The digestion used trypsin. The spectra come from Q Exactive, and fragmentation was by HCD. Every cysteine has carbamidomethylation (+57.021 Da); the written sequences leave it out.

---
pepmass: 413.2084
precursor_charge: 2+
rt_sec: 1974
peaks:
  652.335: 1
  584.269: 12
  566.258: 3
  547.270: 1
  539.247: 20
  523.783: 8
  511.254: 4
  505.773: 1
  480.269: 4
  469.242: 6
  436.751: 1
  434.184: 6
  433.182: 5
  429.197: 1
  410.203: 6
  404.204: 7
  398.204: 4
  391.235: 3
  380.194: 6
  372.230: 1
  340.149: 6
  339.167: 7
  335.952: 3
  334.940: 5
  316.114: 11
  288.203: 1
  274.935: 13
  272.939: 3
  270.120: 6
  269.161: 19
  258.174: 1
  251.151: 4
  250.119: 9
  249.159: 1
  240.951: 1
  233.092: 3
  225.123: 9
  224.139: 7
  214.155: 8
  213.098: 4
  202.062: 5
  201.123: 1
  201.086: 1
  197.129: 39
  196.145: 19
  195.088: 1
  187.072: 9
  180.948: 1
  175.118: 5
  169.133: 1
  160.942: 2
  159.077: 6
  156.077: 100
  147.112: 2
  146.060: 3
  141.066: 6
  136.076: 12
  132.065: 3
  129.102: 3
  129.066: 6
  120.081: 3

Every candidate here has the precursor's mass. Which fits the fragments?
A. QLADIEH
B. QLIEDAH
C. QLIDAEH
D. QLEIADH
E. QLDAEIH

Option E: QLDAEIH. Counting the matched b and y ions gives 3 for A, 2 for B, 2 for C, 2 for D and 5 for E.

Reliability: 99%
Annotation: 156.08 y1; 159.08 internal-DA-CO; 187.07 internal-DA; 201.09 internal-AE; 214.16 a2; 224.14 b2-H2O; 225.12 b2-NH3; 251.15 y2-H2O; 269.16 y2; 316.11 internal-DAE; 339.17 b3-H2O; 340.15 b3-NH3; 380.19 y3-H2O; 398.20 y3; 404.20 precursor-H2O^2; 410.20 b4-H2O; 429.20 internal-LDAE; 469.24 y4; 539.25 b5-H2O; 566.26 y5-H2O; 584.27 y5; 652.34 b6-H2O